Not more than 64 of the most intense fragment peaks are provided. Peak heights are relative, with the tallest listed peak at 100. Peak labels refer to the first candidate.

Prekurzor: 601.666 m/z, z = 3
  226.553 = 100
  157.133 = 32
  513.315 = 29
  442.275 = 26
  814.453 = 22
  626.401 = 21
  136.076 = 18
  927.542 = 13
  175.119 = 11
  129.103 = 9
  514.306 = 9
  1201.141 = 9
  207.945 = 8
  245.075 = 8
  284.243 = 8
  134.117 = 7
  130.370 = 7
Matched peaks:
157.133,a2
513.315,y5
442.275,y4
814.453,y8
626.401,y6
136.076,imm(Y)
927.542,y9
175.119,y1
245.075,ED internal
What it could be:
1. AIEDGKYVIGMIAPAVR [0.90]
PTMs: none | Monoisotopic mass: 1801.9760 Da | Share of listed intensity explained: 53% | Backbone bonds with an ion: 6 of 16 | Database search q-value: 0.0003 | Precursor neutral mass: 1801.976 Da

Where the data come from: Derived from Fervidobacterium gondwanense DSM 13020. Proteins extracted by bead-beating, short SDS-PAGE migration, single band excised, cysteine alkylation, trypsin digestion; peptides analysed on Orbitrap Exploris 480 in data-dependent mode; spectral counting quantification. The protease used was trypsin. The data come from Orbitrap Exploris 480.